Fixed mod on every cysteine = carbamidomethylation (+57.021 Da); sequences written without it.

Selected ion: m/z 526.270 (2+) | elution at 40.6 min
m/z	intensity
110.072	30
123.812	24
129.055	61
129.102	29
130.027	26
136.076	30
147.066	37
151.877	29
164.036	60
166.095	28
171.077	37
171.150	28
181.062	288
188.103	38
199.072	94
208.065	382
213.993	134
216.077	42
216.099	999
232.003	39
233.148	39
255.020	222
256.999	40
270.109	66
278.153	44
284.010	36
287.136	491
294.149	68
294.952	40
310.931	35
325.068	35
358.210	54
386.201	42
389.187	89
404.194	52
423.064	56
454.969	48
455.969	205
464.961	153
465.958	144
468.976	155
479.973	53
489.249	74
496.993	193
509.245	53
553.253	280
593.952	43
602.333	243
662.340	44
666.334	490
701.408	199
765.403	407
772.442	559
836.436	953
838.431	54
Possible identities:
* SQAVLM(ox)QMK - 80%
* SQAVLMQM(ox)K - 20%
Localization is not certain.
Ions assigned for the first candidate:
y2	278.153
y4	553.253
y5	666.334
y6	765.403
y7	836.436
b2	216.099
b3	287.136
b4	386.201
y1-H2O	129.102
y3-NH3	389.187
y4-CH4SO	489.249
y5-CH4SO	602.333
y6-CH4SO	701.408
y7-CH4SO	772.442
b2-NH3	199.072
b3-NH3	270.109
a2	188.103
a4	358.210

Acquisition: The sample is from Homo sapiens. The digest was prepared with trypsin. Dissociation method: HCD.